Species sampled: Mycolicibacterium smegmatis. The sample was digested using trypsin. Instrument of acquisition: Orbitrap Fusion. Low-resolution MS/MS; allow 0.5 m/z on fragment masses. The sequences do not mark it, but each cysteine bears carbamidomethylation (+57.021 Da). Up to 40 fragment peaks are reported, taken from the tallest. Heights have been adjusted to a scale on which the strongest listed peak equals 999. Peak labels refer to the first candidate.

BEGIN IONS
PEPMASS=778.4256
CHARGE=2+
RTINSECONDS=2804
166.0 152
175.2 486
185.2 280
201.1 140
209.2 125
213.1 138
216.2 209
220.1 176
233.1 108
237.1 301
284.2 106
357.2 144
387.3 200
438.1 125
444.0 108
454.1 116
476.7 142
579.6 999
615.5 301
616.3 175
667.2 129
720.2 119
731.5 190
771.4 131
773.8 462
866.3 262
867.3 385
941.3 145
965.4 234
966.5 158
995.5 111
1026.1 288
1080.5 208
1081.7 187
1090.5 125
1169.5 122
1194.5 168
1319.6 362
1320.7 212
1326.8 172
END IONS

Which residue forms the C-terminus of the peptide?
Arginine, i.e. R.

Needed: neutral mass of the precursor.
The neutral mass is 1554.837 Da, from (m/z − 1.00728) × 2.

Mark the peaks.
y1 (175.2); y3 (387.3); y5 (615.5); y7(2+) (444.0); y10(2+) (579.6); b2 (213.1); b3 (284.2); b9 (941.3); b11 (1169.5); y13-18(2+) (720.2); a2 (185.2)

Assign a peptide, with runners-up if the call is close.
VIADAAERDVELVR
Match confidence: 99%

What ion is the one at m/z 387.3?
m/z 387.3 corresponds to y3, i.e. the last 3 residues (LVR), charge 1+.

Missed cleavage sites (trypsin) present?
Missed cleavages: 1; C-terminal to R8.